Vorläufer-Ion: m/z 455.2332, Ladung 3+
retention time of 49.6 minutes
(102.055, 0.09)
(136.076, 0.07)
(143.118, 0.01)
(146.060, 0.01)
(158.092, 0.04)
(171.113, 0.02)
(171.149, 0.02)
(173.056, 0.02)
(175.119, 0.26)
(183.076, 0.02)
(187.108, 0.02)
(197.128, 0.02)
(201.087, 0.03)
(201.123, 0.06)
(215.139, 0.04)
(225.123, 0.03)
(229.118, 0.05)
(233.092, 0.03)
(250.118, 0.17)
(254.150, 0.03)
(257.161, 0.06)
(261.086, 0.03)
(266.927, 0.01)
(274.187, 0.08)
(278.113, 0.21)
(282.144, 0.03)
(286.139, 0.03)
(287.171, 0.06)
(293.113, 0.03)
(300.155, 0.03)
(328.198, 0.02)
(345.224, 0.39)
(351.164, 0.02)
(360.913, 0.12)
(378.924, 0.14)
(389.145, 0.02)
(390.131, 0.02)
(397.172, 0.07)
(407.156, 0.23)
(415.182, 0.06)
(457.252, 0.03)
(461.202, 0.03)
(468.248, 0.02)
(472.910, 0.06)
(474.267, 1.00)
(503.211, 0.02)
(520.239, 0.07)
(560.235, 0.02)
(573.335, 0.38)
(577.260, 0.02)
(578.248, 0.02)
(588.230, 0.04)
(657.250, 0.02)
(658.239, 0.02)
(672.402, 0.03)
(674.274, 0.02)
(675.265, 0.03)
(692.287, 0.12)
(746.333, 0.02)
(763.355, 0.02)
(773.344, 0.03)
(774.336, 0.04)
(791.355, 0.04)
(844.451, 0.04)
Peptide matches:
1) NYELGDVVEAVR | almost certain, 99%
PTMs: none
Elemental formula: C59H94N16O21
Theoretical neutral mass: 1362.6779 Da
Precursor mass error: -0.1 ppm
Matched intensity: 83%
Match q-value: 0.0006
Source protein: E3 ubiquitin-protein ligase RNF31 (RNF31, Q96EP0)
Residues: 672-683
Species: Homo sapiens
Order taken from the database: N1-Y2
Interpreted peaks:
102.06	imm. E
136.08	imm. Y
143.12	internal LG-28
158.09	y1-17
171.11	internal LG
173.06	internal GD
175.12	y1
183.08	internal EA-18
201.09	internal EA
201.12	internal VE-28
229.12	internal VE
250.12	a2
257.16	y2-17
261.09	b2-17
274.19	y2
278.11	b2
282.14	internal ELG-18
286.14	internal LGD
287.17	y5^2
293.11	internal YE
300.16	internal ELG
328.20	y3-17
345.22	y3
389.15	b3-18
390.13	b3-17
407.16	b3
415.18	internal ELGD
474.27	y4
503.21	b4-17
520.24	b4
560.24	b5-17
573.34	y5
577.26	b5
672.40	y6
674.27	b6-18
675.27	b6-17
692.29	b6
773.34	b7-18
774.34	b7-17
791.36	b7
844.45	y8

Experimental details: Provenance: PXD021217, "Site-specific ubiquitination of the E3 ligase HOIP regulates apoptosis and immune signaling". Source organism: Homo sapiens. The sample: strain: HEK293T; material: cells; extract: GST-linear TUBE pulldown, in-gel tryptic digest. The sample was digested using trypsin. MS instrument: Q Exactive | fragmentation: HCD.